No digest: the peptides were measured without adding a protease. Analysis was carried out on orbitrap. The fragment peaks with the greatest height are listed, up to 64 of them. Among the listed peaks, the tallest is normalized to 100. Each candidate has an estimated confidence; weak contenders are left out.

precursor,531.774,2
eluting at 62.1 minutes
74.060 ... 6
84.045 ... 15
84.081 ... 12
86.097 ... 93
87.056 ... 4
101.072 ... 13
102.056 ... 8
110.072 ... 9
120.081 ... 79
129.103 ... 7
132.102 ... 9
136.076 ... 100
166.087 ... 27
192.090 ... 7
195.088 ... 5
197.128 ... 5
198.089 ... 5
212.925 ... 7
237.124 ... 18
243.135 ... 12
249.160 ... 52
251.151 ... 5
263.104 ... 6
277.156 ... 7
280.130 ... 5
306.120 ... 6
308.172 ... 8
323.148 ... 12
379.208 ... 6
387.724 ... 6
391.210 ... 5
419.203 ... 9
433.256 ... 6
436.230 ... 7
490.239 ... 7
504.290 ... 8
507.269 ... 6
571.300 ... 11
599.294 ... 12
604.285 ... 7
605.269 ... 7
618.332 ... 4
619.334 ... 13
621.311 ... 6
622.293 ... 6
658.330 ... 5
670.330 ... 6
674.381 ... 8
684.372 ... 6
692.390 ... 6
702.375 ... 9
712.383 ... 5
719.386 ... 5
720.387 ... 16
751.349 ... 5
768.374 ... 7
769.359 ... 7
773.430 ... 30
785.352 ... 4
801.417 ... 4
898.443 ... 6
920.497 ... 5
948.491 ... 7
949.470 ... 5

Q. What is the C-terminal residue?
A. The residue is phenylalanine (F).

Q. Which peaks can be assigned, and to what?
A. 166.087: y1 +F, 280.130: y2 +N, 658.330: y6, 949.470: y8 +YQ, 277.156: b2 +LY, 599.294: b5 +QGH, 712.383: b6 +L, 263.104: y2-NH3, 769.359: y7-NH3, 249.160: a2, 571.300: a5, 195.088: internal-GH, 251.151: internal-HL, 308.172: internal-GHL, 323.148: internal-QGH, 379.208: internal-GHLA, 436.230: internal-QGHL, 84.045: Imm-Q-NH3, 86.097: Imm-L/I, 87.056: Imm-N, 101.072: Imm-Q, 110.072: Imm-H, 120.081: Imm-F, 136.076: Imm-Y

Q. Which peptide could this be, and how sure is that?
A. LYQGHLANF
Confidence: 0.99

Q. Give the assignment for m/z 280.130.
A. m/z 280.130, ion y2, the last 2 residues (NF), charge 1+.

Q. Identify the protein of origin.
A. Sorting nexin-18 (SNX18, Q96RF0), residues 524 to 532.